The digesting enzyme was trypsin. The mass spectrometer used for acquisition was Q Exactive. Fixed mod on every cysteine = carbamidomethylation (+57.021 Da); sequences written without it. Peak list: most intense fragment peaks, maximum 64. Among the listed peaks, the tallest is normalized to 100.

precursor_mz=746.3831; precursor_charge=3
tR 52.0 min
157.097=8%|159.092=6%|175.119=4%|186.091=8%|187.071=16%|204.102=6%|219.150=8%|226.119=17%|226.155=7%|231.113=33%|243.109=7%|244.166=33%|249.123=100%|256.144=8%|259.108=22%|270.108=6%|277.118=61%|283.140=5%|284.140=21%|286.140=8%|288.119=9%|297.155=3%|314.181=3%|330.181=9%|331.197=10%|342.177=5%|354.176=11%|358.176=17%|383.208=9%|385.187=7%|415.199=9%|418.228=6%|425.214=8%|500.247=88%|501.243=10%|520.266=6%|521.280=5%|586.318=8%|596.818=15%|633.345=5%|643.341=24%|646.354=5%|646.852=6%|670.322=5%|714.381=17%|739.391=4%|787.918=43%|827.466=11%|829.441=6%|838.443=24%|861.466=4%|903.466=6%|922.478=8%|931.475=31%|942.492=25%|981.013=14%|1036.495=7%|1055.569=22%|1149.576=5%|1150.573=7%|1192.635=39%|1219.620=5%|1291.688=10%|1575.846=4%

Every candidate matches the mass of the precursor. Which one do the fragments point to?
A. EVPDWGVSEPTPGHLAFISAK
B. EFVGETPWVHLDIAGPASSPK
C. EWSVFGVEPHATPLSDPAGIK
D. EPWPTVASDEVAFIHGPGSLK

Candidate B, EFVGETPWVHLDIAGPASSPK.

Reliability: 99%
Matched peaks: 157.097: y3-H2O++, 159.092: imm. W, 187.071: internal-GE, 226.119: internal-AGP, 226.155: y2-H2O+, 244.166: y2+, 249.123: a2+, 256.144: internal-PW-CO, 259.108: b2-H2O+, 270.108: internal-GET-H2O, 277.118: b2+, 284.140: internal-PW, 286.140: internal-VGE, 288.119: internal-GET, 297.155: internal-AGPA, 331.197: y3+, 358.176: b3-H2O+, 383.208: internal-PWV, 385.187: internal-TPW, 415.199: b4-H2O+, 418.228: y4+, 520.266: internal-PWVH, 586.318: y6+, 596.818: y12++, 643.341: y7+, 646.354: y13++, 646.852: y13++ 13C, 714.381: y8+, 739.391: y14++, 787.918: y15++, 827.466: y9+, 829.441: y16-H2O++, 838.443: y16++, 922.478: y18-H2O++, 931.475: y18++, 942.492: y10+, 981.013: y19++, 1055.569: y11+, 1192.635: y12+, 1291.688: y13+
Probable second peptide in the scan: GANVISCLMEIQR, charge 2, m/z 745.88; its peaks: 175.119: y1+, 243.109: b3+, 342.177: b4+, 1036.495: y8+, 1149.576: y9+